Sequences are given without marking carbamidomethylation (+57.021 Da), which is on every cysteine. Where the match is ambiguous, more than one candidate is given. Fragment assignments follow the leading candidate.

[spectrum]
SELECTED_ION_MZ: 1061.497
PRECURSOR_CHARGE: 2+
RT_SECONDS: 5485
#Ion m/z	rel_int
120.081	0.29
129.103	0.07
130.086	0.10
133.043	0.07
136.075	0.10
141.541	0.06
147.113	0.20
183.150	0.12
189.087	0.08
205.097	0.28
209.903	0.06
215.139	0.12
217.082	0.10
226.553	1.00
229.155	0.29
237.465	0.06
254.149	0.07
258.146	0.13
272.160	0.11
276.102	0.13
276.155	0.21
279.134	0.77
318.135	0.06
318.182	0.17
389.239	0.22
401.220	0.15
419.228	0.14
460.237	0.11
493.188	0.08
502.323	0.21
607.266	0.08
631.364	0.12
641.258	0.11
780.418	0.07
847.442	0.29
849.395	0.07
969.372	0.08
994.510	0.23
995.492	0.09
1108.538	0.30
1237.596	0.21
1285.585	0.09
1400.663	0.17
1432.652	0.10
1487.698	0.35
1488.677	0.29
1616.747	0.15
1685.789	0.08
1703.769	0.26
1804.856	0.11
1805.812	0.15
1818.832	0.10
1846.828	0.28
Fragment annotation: y(1) +K (147.113); y(2) +E (276.155); y(3) +L (389.239); y(4) +I (502.323); y(5) +E (631.364); y(7) +SE (847.442); y(8) +F (994.510); y(9) +N (1108.538); y(10) +E (1237.596); y(11) +Y (1400.663); y(12) +S (1487.698); y(13) +E (1616.747); y(14) +S (1703.769); b(2) +FG (205.097); b(3) +I (318.182); b(4) +T (419.228); b(16) (1846.828); y(1)-H2O (129.103); y(1)-NH3 (130.086); y(2)-H2O (258.146); b(4)-H2O (401.220); TS internal (189.087); IT internal (215.139); SE internal (217.082); GIT-H2O internal (254.149); GIT internal (272.160); immonium F (120.081); immonium Y (136.075)
Ranking:
1) FGITSESYENFSEEILEK (firm)
Mods: none
Theoretical neutral mass: 2120.9790 Da
Cleavages seen: 15 of 17
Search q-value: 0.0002
Residues whose order the peaks leave open: F1-G2, S12-E13

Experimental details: Sample: Fervidobacterium changbaicum. Sample details: strain: CBS-1; genome: CP026721. The sample was digested using trypsin. The instrument was Orbitrap Exploris 480.